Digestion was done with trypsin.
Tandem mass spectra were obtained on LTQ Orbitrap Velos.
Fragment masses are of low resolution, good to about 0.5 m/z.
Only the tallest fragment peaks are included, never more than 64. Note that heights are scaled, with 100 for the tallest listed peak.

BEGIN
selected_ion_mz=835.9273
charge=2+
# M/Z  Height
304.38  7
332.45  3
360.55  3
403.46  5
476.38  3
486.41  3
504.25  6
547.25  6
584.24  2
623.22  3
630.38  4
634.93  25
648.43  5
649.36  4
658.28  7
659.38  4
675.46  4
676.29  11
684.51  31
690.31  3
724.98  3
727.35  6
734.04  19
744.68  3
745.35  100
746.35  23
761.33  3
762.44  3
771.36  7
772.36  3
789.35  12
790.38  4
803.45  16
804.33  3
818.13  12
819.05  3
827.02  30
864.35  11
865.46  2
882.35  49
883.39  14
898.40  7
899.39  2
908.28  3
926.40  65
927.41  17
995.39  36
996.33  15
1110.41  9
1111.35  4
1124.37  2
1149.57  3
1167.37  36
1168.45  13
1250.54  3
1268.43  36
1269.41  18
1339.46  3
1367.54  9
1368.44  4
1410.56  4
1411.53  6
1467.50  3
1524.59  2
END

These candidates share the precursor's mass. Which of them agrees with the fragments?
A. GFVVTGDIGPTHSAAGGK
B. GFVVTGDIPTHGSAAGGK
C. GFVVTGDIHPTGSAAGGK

GFVVTGDIHPTGSAAGGK, candidate C. Matched b and y ions stand at 21 for A, 23 for B and 26 for C.

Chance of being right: 99%
Peak annotations: y7 at 547.25, y9 at 745.35, y10 at 882.35, y11 at 995.39, y12 at 1110.41, y13 at 1167.37, y13++ at 584.24, y14 at 1268.43, y15 at 1367.54, y15++ at 684.51, y16++ at 734.04, b5 at 504.25, b7 at 676.29, b8 at 789.35, b9 at 926.40, b11 at 1124.37, b14 at 1339.46, b15 at 1410.56, b16 at 1467.50, b17 at 1524.59, y9-H2O at 727.35, y10-H2O at 864.35, y13-H2O at 1149.57, b7-H2O at 658.28, b8-H2O at 771.36, b9-H2O at 908.28, a8 at 761.33, a9 at 898.40, y14++ or b13++ at 634.93, prec-H2O++ at 827.02, b7-H2O isotope at 659.38, y9 isotope at 746.35, b8-H2O isotope at 772.36, b8 isotope at 790.38, y10-H2O isotope at 865.46, y10 isotope at 883.39, b9 isotope at 927.41, y11 isotope at 996.33, y12 isotope at 1111.35, y13 isotope at 1168.45, y14 isotope at 1269.41, y15 isotope at 1368.44